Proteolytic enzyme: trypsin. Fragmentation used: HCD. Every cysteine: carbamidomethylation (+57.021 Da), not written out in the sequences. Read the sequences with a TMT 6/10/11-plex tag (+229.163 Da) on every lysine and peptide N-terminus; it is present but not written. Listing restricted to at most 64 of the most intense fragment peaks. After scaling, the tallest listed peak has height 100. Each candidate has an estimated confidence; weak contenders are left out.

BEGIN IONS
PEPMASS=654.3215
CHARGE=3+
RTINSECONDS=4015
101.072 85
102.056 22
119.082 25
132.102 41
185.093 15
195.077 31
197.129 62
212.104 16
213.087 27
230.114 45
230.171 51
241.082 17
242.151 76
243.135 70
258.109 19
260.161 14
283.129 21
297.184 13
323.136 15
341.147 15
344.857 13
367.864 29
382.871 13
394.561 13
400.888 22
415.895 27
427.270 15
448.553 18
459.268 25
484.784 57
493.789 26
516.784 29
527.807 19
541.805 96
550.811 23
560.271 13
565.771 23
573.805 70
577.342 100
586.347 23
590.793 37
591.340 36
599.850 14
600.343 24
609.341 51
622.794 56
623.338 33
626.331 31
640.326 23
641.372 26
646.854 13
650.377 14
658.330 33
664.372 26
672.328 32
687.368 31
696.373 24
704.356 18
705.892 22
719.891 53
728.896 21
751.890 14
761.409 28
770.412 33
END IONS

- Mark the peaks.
  132.102 (y1), 260.161 (y2), 565.771 (b5(2+)), 622.794 (b6(2+)), 672.328 (b7(2+)), 242.151 (y2-H2O), 243.135 (y2-NH3), 560.271 (b3-H3PO4), 459.268 (b4-H3PO4(2+)), 516.784 (b5-H3PO4(2+)), 573.805 (b6-H3PO4(2+)), 623.338 (b7-H3PO4(2+)), 687.368 (b8-H3PO4(2+)), 751.890 (b9-H3PO4(2+)), 101.072 (imm. Q), 102.056 (imm. E), 230.171 (whole tag)

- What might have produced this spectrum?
  1. M[+15.9949]NS[+79.9663]KDNVQETQI (confident)

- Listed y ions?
  y1 and y2.

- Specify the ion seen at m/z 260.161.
  m/z 260.161 is assigned as y2, that is, the last 2 residues (QI), charge 1+.